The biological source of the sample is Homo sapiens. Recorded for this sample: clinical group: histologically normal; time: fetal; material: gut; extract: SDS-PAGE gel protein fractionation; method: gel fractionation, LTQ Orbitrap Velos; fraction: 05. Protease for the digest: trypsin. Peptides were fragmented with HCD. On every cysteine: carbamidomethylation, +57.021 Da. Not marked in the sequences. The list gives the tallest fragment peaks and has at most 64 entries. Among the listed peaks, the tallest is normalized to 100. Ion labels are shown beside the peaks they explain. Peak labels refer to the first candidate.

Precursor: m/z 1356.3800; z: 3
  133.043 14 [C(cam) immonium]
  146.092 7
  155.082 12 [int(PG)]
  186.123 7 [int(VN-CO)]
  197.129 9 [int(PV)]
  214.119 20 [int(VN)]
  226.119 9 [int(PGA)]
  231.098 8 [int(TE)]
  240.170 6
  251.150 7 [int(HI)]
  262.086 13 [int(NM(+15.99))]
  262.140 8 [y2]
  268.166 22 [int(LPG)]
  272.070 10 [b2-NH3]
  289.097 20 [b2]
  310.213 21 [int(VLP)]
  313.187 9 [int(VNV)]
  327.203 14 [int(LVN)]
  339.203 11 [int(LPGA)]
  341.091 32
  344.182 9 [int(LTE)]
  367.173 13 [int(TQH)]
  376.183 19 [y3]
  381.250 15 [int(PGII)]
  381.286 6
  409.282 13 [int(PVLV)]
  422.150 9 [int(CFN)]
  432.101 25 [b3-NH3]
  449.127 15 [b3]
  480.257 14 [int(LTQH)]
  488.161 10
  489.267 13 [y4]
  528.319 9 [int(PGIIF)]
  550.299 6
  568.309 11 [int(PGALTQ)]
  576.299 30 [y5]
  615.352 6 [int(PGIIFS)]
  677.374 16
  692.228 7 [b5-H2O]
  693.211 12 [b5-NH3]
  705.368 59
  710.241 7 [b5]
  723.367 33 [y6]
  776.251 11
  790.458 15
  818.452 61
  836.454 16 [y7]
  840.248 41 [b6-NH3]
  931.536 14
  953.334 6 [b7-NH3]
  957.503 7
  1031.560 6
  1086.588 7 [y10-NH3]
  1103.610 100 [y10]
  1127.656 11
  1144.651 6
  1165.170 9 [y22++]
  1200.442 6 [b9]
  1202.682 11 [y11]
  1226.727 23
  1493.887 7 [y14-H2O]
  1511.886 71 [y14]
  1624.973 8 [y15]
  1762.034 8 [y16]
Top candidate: QCCFNM(+15.99)LTELVNVLPGALTQHIPVLVPGIIFSLNDK
Certainty: 0.90
Not ruled out: none in contention
Modifications: oxidation on M6 | Formula: C183H296N46O52S3 | Precursor mass error: +2.2 ppm | Intensity explained: 72% | Backbone bonds with an ion: 16 of 35 | Organism: Homo sapiens | Measured neutral mass: 4066.118 Da | Residues the ladder does not order: Q1-C2, F4-N5, M6-E9, L10-L14, P15-Q20, P23-L25, P27-I29, D35-K36